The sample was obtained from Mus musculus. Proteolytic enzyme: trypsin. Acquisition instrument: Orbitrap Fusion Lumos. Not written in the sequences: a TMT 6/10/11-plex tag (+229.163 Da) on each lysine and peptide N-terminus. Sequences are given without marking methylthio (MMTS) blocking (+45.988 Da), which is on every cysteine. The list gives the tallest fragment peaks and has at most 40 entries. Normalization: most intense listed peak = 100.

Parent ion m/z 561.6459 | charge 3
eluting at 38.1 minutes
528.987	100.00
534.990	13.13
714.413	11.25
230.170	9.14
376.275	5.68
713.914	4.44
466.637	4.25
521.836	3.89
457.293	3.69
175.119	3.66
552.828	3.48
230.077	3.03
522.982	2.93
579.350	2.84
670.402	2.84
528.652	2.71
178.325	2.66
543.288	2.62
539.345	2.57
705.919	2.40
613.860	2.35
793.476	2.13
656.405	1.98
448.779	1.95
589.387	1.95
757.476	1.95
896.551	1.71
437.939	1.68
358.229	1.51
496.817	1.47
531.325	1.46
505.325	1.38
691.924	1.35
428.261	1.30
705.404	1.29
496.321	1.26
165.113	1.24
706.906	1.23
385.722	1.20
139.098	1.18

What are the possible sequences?
1. QVLKDDS[Phospho]LAR (confidence 99%)

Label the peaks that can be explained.
528.987 → precursor-H3PO4^3+
230.170 → cleaved tag
521.836 → b5^2+
457.293 → b2
175.119 → y1
579.350 → b6^2+
670.402 → b8-H3PO4^2+
543.288 → y5-H3PO4
705.919 → b9-H3PO4^2+
613.860 → b7-H3PO4^2+
358.229 → b1
428.261 → y4-H3PO4

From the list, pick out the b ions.
b1, b2, b5 and b6.